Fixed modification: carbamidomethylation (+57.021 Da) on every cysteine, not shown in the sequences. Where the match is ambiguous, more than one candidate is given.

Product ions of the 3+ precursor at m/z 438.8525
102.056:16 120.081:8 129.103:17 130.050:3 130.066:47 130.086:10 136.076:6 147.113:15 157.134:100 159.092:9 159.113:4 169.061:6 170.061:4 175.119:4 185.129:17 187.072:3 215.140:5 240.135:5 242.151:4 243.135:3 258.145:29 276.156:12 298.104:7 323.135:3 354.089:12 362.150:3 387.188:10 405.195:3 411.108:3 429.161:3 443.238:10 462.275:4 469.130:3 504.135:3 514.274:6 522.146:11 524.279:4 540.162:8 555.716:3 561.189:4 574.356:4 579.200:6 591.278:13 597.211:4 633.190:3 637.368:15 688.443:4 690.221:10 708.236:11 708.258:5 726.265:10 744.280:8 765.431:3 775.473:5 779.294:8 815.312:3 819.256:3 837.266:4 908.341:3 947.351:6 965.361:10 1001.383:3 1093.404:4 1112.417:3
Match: ALEGEAEWEEK with an aluminium ion in place of three protons (+23.958 Da); the site is not settled (strong)
Observed mass: 1313.536 Da
Annotation: 102.056 -> immonium E; 129.103 -> y1-H2O+; 130.086 -> y1-NH3+; 147.113 -> y1+; 157.134 -> a2+; 159.092 -> immonium W; 169.061 -> internal-EG-H2O; 185.129 -> b2+; 187.072 -> internal-EG; 215.140 -> internal-LE-CO; 243.135 -> internal-LE; 258.145 -> y2-H2O+; 276.156 -> y2+; 354.089 -> internal-EAE[Cation:Al]; 387.188 -> y3-H2O+; 405.195 -> y3+; 411.108 -> internal-GEAE[Cation:Al]; 469.130 -> internal-E[Cation:Al]WE; 591.278 -> y4+; 726.265 -> y5-H2O+; 744.280 -> y5+; 815.312 -> y6+; 1001.383 -> y8+; 1112.417 -> y9-H2O+

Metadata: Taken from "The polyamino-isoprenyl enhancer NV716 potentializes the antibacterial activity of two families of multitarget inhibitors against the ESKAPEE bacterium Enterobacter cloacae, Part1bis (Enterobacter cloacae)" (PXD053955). The specimen is from Enterobacter cloacae. Experimental condition: strain: ATCC 23355; material: cell lysate; extract: streptavidin enrichment of click-labelled proteins. The protease used was trypsin. Instrument used: Q Exactive Plus. Multiply charged fragments may be listed at their singly charged m/z, since the data were charge-deconvoluted.